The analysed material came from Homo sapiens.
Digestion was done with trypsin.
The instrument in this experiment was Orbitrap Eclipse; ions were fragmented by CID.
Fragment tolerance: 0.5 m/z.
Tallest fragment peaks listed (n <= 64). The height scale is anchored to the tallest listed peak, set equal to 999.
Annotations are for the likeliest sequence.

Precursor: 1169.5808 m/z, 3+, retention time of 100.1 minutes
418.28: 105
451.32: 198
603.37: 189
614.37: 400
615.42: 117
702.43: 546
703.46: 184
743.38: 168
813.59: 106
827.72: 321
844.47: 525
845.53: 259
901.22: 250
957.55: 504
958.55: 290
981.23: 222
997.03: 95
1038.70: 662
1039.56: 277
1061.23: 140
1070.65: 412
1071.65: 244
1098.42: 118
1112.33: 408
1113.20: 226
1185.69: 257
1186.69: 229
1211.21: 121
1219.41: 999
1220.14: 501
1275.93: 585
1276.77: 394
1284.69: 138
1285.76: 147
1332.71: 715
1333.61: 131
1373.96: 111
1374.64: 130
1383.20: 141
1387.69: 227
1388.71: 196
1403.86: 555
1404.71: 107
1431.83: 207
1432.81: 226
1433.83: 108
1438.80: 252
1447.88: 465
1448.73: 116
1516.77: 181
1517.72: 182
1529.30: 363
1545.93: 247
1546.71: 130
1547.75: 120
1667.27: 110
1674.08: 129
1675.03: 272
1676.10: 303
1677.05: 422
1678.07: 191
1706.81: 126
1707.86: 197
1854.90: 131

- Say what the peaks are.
  451.32 y1; 614.37 y2; 743.38 y3; 844.47 y4; 957.55 y5; 1070.65 y6; 1185.69 y7; 1284.69 y8; 1431.83 y9; 1706.81 y11; 418.28 b1; 603.37 b3; 702.43 b4; 1387.69 b10; 1516.77 b11; 827.72 b12 2+; 901.22 b13 2+; 981.23 b14 2+; 1038.70 b15 2+; 1112.33 b16 2+; 1219.41 b18 2+; 1275.93 b19 2+; 615.42 y2 isotope; 703.46 b4 isotope; 845.53 y4 isotope; 958.55 y5 isotope; 1071.65 y6 isotope; 1186.69 y7 isotope; 1388.71 b10 isotope; 1432.81 y9 isotope; 1517.72 b11 isotope

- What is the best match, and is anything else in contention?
  [TMTpro]-IANVPNTEEDEHFC[Carbamidomethyl]DFVDILTEYK[TMTpro] 99%